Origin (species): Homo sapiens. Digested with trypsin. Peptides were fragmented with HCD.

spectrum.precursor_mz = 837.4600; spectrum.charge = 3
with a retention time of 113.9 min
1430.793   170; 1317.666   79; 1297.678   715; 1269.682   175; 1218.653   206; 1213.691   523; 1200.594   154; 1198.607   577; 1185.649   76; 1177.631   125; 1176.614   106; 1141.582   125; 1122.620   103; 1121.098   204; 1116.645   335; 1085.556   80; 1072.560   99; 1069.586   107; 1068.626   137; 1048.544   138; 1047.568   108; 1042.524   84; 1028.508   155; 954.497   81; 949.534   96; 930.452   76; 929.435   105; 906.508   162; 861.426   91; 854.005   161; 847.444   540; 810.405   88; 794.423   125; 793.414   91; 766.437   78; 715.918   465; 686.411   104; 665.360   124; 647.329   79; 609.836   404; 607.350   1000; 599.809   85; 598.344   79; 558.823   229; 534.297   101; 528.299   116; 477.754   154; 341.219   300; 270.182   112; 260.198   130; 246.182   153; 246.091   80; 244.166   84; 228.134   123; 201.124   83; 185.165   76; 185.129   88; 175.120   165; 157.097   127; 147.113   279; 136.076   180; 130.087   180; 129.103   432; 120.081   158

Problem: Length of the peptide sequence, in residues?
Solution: 22 residues in total.

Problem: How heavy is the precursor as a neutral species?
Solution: By the relation M = (m/z − 1.00728) × 3, M is 2509.358 Da.

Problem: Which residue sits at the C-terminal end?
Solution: Lysine, K.

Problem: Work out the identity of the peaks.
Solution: {"147.113": "y1", "260.198": "y2", "528.299": "y4", "665.360": "y5", "793.414": "y6", "906.508": "y7", "1116.645": "y9", "558.823": "y9++", "1213.691": "y10", "607.350": "y10++", "1121.098": "y19++", "1177.631": "y20++", "157.097": "b2", "270.182": "b3", "1198.607": "b11", "599.809": "b11++", "1297.678": "b12", "130.087": "y1-NH3", "1218.653": "y21-NH3++", "794.423": "b15-NH3++", "129.103": "a2", "1269.682": "a12", "201.124": "internal-IS"}

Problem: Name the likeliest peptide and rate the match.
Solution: GVISEQGLREEVPPILQHHMLK
Probability correct: 0.99
Other candidates: -

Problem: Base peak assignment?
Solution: m/z 607.350: y10++, the last 10 residues (PPILQHHMLK), charge 2+.